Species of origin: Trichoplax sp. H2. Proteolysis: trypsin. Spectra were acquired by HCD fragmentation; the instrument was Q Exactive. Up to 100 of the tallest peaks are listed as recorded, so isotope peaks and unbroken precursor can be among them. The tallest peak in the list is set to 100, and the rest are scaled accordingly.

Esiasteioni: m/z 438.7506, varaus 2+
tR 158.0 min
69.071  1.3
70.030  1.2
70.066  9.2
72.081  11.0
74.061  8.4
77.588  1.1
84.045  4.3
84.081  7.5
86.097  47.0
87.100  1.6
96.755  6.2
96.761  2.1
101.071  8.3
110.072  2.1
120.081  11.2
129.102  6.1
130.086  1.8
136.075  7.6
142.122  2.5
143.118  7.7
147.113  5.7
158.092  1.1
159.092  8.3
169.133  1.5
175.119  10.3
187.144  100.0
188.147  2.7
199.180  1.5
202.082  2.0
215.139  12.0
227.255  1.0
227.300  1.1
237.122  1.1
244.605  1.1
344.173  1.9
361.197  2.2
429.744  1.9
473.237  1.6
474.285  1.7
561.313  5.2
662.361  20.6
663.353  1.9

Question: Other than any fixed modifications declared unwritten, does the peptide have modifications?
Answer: No, none.

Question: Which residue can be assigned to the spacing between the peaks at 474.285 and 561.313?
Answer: Gap of 87.028 observed, consistent with residue mass 87.032 for serine (S).

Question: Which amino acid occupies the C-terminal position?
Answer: Arginine (R).

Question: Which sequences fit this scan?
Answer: TITSLWR (confidence 0.99)

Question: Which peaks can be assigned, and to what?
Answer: 175.119 is y1, 361.197 is y2, 474.285 is y3, 561.313 is y4, 662.361 is y5, 215.139 is b2, 158.092 is y1-NH3, 344.173 is y2-NH3, 74.061 is a1, 187.144 is a2, 429.744 is precursor-H2O(2+), 86.097 is imm(L/I), 159.092 is imm(W), 87.100 is imm(L/I) iso1, 188.147 is a2 iso1

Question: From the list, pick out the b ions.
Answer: b2.

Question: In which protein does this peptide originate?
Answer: methylmalonate-semialdehyde dehydrogenase (CoA acylating) (TRIADDRAFT_36962, B3RL88, Trichoplax adhaerens), residues 484 to 490.

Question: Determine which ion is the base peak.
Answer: mz=187.144; ion=a2; description=the first 2 residues (TI), charge 1+, minus CO